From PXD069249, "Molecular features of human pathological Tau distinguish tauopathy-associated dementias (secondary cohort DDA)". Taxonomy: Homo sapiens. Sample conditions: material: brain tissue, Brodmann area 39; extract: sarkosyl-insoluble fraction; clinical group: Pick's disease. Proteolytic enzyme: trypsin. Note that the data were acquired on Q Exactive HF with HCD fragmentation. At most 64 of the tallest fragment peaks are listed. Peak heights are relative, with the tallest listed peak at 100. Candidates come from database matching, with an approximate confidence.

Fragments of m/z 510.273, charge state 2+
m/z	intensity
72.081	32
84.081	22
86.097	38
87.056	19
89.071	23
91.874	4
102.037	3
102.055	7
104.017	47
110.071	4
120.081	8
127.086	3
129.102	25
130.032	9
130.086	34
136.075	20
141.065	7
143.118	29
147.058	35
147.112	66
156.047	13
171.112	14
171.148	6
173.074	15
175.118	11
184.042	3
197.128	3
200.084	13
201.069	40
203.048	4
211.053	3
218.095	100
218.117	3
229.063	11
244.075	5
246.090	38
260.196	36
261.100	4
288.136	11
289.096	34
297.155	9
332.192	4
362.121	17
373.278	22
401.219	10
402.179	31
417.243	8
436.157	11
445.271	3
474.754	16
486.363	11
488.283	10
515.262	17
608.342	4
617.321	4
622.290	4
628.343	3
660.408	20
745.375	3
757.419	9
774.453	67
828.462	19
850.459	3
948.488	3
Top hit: AC(pam)NC(pam)LLLK - very high
Theoretical neutral mass: 1018.5304 Da
Intensity explained: 57%
Neutral mass: 1018.531 Da
Residues the ladder does not order: none
Peaks accounted for: 84.081 Imm-K-NH3, 86.097 Imm-L/I, 87.056 Imm-N, 129.102 y1-H2O, 130.086 y1-NH3, 147.112 y1, 218.095 a2, 246.090 b2, 260.196 y2, 261.100 internal-C(pam)N-CO, 288.136 internal-C(pam)L, 289.096 internal-C(pam)N, 373.278 y3, 401.219 internal-C(pam)LL, 402.179 internal-NC(pam)L, 474.754 y7^2+, 486.363 y4, 515.262 internal-NC(pam)LL, 660.408 y5, 757.419 y6-NH3, 774.453 y6, 948.488 y7